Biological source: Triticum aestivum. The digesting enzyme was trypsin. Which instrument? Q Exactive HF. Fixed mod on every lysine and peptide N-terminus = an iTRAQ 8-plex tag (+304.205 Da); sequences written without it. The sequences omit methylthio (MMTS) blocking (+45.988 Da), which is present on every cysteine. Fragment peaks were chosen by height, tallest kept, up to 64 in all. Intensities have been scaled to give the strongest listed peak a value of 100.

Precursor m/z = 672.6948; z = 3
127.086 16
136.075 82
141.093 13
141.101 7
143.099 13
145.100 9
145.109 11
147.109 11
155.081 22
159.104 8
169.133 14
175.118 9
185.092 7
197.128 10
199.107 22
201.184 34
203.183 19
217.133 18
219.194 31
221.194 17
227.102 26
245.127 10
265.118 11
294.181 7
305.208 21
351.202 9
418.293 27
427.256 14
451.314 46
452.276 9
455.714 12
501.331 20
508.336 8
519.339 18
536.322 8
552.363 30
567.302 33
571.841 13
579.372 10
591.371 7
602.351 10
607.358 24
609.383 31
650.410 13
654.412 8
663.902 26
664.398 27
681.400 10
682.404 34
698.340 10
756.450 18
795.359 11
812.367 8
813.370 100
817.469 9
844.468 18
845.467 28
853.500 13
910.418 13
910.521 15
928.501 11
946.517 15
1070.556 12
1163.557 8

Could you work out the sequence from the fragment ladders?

The uncharged mass of the precursor at m/z 672.6948 (3+) is 2015.063 Da.

Starting from water plus a proton (19.018), the y series reads from the C-terminus:
y1 451.314: +432.296 = K(+304.21)
y2 552.363: +101.049 = T
y3 609.383: +57.020 = G
y4 756.450: +147.067 = F
y5 853.500: +97.050 = P
y6 910.521: +57.021 = G
From the final y ion to the full peptide (MH+): 1105.55 = an unread stretch

b series, read from the N-terminus, starting from a proton (1.007):
b1 452.276: +451.269 = F with the terminal +304.21
b2 567.302: +115.026 = D
b3 698.340: +131.038 = M
b4 813.370: +115.030 = D
b5 910.418: +97.048 = P
b? 1163.557: +253.139 = a gap (could be P + R, in either order)

Across the two ladders, b 910.418 to the complement of y 910.521: 196.14 = a gap (could be P + V, in either order)

That gives FDMDP[196.14 Da]GPFGTK; these steps do not settle the rest.

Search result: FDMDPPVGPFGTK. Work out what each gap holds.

The gap of 196.14 is PV, calculated 196.121.
Total: 2015.065 Da calculated, 2015.063 Da from the precursor.

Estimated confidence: 0.99
Peak assignments: {"451.314": "y1", "552.363": "y2", "609.383": "y3", "756.450": "y4", "853.500": "y5", "427.256": "y5^2", "910.521": "y6", "602.351": "y9^2", "452.276": "b1", "567.302": "b2", "698.340": "b3", "813.370": "b4", "910.418": "b5", "1163.557": "b8", "591.371": "y3-H2O", "795.359": "b4-H2O", "294.181": "PPV internal", "305.208": "tag ion"}
Probably mixed in: LTYYTPEYETK (3+, m/z 672.70): b2 519.339, y3 681.400, b3 682.404, y4 844.468, b4 845.467, y6 1070.556